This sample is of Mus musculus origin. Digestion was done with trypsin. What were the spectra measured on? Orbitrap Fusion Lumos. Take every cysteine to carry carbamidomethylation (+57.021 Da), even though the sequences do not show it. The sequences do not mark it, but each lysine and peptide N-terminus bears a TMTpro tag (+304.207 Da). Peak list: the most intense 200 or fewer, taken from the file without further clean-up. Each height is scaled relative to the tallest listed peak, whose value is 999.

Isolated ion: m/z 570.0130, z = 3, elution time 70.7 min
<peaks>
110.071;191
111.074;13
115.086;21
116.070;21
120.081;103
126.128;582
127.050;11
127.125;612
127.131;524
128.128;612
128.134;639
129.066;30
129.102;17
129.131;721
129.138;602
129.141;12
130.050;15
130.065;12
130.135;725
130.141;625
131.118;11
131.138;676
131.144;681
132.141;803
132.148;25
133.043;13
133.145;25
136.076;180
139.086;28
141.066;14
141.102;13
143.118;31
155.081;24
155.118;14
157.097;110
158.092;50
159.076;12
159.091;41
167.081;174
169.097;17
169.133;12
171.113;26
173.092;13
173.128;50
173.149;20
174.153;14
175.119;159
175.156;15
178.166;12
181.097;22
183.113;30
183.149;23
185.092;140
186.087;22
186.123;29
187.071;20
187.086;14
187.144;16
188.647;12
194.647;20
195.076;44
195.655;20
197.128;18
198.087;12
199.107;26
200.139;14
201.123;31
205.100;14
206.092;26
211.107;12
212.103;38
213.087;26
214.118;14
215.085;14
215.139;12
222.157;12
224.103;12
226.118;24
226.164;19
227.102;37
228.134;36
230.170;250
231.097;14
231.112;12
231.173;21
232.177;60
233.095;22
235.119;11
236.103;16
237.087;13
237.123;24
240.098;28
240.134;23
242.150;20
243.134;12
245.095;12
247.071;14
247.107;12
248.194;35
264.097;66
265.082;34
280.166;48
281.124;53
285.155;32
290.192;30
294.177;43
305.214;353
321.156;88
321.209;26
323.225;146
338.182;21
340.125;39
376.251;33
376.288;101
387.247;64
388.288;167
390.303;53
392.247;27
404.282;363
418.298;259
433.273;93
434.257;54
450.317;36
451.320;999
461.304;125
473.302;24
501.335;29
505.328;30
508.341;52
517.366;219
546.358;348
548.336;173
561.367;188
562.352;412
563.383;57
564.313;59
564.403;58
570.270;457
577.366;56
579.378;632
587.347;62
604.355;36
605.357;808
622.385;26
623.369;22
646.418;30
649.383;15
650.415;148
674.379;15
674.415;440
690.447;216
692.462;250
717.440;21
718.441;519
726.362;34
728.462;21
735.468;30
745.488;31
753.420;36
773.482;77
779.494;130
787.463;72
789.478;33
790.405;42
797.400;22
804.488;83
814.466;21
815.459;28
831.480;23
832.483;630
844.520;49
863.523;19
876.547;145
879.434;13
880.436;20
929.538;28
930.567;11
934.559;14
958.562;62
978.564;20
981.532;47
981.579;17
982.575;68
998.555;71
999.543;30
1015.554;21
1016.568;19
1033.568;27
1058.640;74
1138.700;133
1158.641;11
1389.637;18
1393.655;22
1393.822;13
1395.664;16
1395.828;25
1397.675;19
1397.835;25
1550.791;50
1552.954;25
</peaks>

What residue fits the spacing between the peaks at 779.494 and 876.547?
Here the gap is 97.053, a match for proline (P) with its residue mass of 97.053.

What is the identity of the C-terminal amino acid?
Lysine, written K.

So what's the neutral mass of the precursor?
It comes to 1707.017 Da, via (m/z − 1.00728) × 3.

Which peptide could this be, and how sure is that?
VGSGLNPSIQK (99%)

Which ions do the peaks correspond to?
126.13 -> tag reporter, 127.13 -> tag reporter, 127.13 -> tag reporter, 128.13 -> tag reporter, 128.13 -> tag reporter, 129.13 -> tag reporter, 129.14 -> tag reporter, 129.14 -> tag reporter, 130.14 -> tag reporter, 130.14 -> tag reporter, 131.14 -> tag reporter, 131.14 -> tag reporter, 132.14 -> tag reporter, 132.15 -> tag reporter, 133.15 -> tag reporter, 143.12 -> int GL-CO, 157.10 -> int PS-CO, 167.08 -> int PS-H2O, 171.11 -> int GL, 173.13 -> int SI-CO, 183.11 -> int SI-H2O, 185.09 -> int PS, 200.14 -> int LN-CO, 201.12 -> int SI, 212.10 -> int NP, 226.16 -> y1(2+), 228.13 -> int LN, 242.15 -> int IQ, 285.16 -> int GLN, 290.19 -> y2(2+), 305.21 -> cleaved tag, 376.29 -> a1, 404.28 -> b1, 451.32 -> y1, 461.30 -> b2, 548.34 -> b3, 561.37 -> y2-H2O, 562.35 -> y2-NH3, 577.37 -> a4, 579.38 -> y2, 587.35 -> b4-H2O, 605.36 -> b4, 690.45 -> a5, 692.46 -> y3, 718.44 -> b5, 779.49 -> y4, 804.49 -> a6, 814.47 -> b6-H2O, 815.46 -> b6-NH3, 832.48 -> b6, 876.55 -> y5, 929.54 -> b7, 998.56 -> b8-H2O, 999.54 -> b8-NH3

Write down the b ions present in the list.
b1, b2, b3, b4, b5, b6 and b7.

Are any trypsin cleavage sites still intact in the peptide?
Zero missed sites.